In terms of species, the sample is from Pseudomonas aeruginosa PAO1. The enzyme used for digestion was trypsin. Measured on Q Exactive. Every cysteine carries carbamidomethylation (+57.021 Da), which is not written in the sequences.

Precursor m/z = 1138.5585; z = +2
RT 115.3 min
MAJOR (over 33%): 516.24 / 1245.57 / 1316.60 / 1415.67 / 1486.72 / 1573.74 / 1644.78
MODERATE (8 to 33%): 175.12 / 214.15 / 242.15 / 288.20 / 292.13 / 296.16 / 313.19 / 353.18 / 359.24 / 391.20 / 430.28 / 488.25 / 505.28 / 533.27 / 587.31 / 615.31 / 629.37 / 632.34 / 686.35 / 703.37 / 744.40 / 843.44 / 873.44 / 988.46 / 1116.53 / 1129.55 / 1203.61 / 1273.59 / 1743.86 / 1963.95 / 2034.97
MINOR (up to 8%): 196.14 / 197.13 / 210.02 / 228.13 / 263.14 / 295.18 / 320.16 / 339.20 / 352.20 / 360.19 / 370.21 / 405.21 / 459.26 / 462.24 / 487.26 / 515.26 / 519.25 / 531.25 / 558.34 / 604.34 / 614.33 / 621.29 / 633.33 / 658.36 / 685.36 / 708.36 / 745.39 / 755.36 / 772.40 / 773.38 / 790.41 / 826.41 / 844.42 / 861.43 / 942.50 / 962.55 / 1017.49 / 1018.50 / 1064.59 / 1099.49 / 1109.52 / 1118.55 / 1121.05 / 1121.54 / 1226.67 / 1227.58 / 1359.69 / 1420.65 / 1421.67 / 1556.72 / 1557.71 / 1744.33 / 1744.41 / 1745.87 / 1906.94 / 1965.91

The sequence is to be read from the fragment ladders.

Taking the precursor at m/z 1138.5585 with its charge of 2+, we get a neutral mass of 2275.102 Da.

Beginning at water plus a proton (19.018), read the y ions from the C-terminus:
y1 175.12: +156.10 = R
y2 288.20: +113.08 = L/I
y3 359.24: +71.04 = A
y4 430.28: +71.04 = A
y5 558.34: +128.06 = Q
y6 629.37: +71.03 = A
y7 744.40: +115.03 = D
y8 873.44: +129.04 = E
y9 988.46: +115.02 = D
y10 1116.53: +128.07 = Q
y11 1245.57: +129.04 = E
y12 1316.60: +71.03 = A
y13 1415.67: +99.07 = V
y14 1486.72: +71.05 = A
y15 1573.74: +87.02 = S
y16 1644.78: +71.04 = A
y17 1743.86: +99.08 = V
y19 1963.95: +220.09 = tentatively G + Y, order unknown
Intact peptide (MH+) less the final y ion: 312.16 = an unread stretch

b ladder, read from the N-terminal end, beginning with a proton (1.007):
b2 242.15: +241.14 = tentatively L/I + Q, order unknown
b3 313.19: +71.04 = A
b4 370.21: +57.02 = G
b5 533.27: +163.06 = Y
b6 632.34: +99.07 = V
b7 703.37: +71.03 = A
b8 790.41: +87.04 = S

These steps get as far as [241.14]AGYVASAVAEQDEDAQAALR, leaving the gaps open. L = Leu or Ile.

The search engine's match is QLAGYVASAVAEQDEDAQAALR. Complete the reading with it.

QL accounts for the 241.14 gap (calc. 241.143).
The peptide's calculated mass is 2275.108 Da.

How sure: almost certain
Assigned peaks: 1316.60 [y12], 1644.78 [y16], 1573.74 [y15], 1415.67 [y13], 516.24 [b5-NH3], 1245.57 [y11], 1486.72 [y14], 1743.86 [y17], 629.37 [y6], 615.31 [b6-NH3], 1116.53 [y10], 353.18 [b4-NH3], 1129.55 [p-H2O 2+], 988.46 [y9], 533.27 [b5], 873.44 [y8], 242.15 [b2], 686.35 [b7-NH3], 214.15 [a2], 1963.95 [y19], 744.40 [y7], 313.19 [b3], 175.12 [y1], 505.28 [a5], 391.20 [internal AGYV], 296.16 [b3-NH3], 632.34 [b6], 292.13 [internal AGY], 843.44 [b9-H2O], 2034.97 [y20], 288.20 [y2], 430.28 [y4], 703.37 [b7], 359.24 [y3], 405.21 [internal LAGY], 790.41 [b8], 370.21 [b4], 320.16 [internal GYV], 614.33 [b6-H2O], 352.20 [b4-H2O], 558.34 [y5], 772.40 [b8-H2O], 1556.72 [y15-NH3], 844.42 [b9-NH3], 1099.49 [y10-NH3], 942.50 [b10-H2O], 773.38 [b8-NH3], 685.36 [b7-H2O], 295.18 [b3-H2O], 515.26 [b5-H2O], 263.14 [internal YV]